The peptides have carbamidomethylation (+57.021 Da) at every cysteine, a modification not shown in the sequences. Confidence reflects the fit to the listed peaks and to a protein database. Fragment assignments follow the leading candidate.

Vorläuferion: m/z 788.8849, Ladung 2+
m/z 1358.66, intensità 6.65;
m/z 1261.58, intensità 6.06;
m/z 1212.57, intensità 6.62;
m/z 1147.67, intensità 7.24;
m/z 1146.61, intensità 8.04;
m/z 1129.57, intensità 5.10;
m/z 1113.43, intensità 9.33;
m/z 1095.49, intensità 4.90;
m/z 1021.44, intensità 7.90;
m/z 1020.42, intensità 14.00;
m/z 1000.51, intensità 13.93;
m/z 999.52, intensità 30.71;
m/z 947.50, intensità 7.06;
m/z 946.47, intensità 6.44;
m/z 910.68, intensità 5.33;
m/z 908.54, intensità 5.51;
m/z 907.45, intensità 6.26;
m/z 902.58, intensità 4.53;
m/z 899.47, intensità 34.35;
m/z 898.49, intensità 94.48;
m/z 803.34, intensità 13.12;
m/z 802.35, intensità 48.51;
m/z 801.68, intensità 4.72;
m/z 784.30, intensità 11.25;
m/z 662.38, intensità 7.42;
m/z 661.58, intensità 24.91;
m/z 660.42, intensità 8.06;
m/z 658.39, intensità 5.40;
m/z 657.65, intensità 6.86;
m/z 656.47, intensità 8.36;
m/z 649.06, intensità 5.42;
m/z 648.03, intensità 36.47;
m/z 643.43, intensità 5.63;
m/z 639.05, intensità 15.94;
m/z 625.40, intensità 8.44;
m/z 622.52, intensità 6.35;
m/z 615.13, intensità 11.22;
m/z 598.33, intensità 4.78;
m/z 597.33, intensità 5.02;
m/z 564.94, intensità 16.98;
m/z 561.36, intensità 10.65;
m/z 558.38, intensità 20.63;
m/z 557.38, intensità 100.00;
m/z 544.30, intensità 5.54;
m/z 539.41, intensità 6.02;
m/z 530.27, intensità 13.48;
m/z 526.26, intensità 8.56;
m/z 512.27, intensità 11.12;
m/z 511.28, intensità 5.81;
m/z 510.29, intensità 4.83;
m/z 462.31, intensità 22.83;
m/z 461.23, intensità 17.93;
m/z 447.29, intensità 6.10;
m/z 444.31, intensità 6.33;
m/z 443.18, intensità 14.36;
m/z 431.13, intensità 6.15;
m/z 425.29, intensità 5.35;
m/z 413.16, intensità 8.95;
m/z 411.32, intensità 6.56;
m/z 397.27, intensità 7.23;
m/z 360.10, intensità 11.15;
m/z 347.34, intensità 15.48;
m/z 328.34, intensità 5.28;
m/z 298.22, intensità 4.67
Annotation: 557.38 y5, 898.49 y8, 899.47 y8+i, 999.52 y9, 558.38 y5+i, 564.94 y10-H2O^2, 443.18 y4-NH3, 1020.42 b9, 1000.51 y9+i, 784.30 y7-NH3, 413.16 b4-H2O, 1146.61 y10, 1021.44 b9+i, 1147.67 y10+i, 1358.66 y12, 431.13 b4, 1261.58 y11, 539.41 y5-H2O, 1129.57 y10-NH3, 298.22 b3-H2O
Proposed peptide: FAPDM[Oxidation]TPEDPTIVK
Certainty: 99%
Chemical formula: C70H109N15O24S
Intensity explained: 48%
Bond coverage: 6 of 13
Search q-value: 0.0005
Protein match: Glutathione peroxidase (B9G79_16700, A0A1Z3NC88)
Position in protein: 161-174

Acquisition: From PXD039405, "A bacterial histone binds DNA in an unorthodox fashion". The sample: organism: Bdellovibrio bacteriovorus; material: cells; extract: sucrose gradient top fraction (soluble cytosolic proteins); method: LTQ Orbitrap Velos, CID, 120 min stepped gradient. Proteins were subjected to digestion with trypsin. Frag. method: CID. Low-resolution MS/MS; allow 0.5 m/z on fragment masses.